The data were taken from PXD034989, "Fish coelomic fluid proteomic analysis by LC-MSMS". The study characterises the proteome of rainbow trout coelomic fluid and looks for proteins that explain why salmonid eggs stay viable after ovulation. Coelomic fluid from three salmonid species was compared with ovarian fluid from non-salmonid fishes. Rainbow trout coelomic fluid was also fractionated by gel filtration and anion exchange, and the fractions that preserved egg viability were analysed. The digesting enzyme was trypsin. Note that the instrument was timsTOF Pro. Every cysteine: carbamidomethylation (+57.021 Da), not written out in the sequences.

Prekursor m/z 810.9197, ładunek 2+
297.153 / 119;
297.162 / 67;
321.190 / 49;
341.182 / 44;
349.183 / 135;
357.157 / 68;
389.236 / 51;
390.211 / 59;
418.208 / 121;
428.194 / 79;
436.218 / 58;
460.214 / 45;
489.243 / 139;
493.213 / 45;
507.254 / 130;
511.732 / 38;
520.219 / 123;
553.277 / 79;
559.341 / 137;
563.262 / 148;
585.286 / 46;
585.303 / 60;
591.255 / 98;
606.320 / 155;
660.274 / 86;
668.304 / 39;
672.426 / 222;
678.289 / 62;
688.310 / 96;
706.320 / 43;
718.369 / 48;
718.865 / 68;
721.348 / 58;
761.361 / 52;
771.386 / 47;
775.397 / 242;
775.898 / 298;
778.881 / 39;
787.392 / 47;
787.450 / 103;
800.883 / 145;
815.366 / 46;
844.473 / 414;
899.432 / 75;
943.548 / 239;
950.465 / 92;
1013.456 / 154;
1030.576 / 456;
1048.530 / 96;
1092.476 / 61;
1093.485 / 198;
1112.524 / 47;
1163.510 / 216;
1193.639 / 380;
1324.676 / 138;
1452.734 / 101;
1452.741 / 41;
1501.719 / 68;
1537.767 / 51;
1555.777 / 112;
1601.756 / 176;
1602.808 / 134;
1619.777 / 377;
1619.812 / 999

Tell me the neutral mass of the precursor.
The neutral mass is 1619.825 Da, from (m/z − 1.00728) × 2.

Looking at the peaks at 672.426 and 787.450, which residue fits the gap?
Observed 115.024, residue mass 115.027, matched to aspartate (D).

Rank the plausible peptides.
APQMYSVGDLGLEIK
P(correct): 99%
Close rivals: none

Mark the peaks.
297.153 = b3; 357.157 = int(PQM); 389.236 = y3; 428.194 = b4; 520.219 = int(PQMY); 559.341 = y5; 563.262 = a5; 591.255 = b5; 660.274 = b6-H2O; 672.426 = y6; 678.289 = b6; 706.320 = int(PQMYSV); 718.369 = y13-NH3++; 718.865 = y13-NH3++ isotope; 775.397 = y14++; 775.898 = y14++ isotope; 787.450 = y7; 844.473 = y8; 943.548 = y9; 1030.576 = y10; 1193.639 = y11; 1324.676 = y12; 1452.741 = y13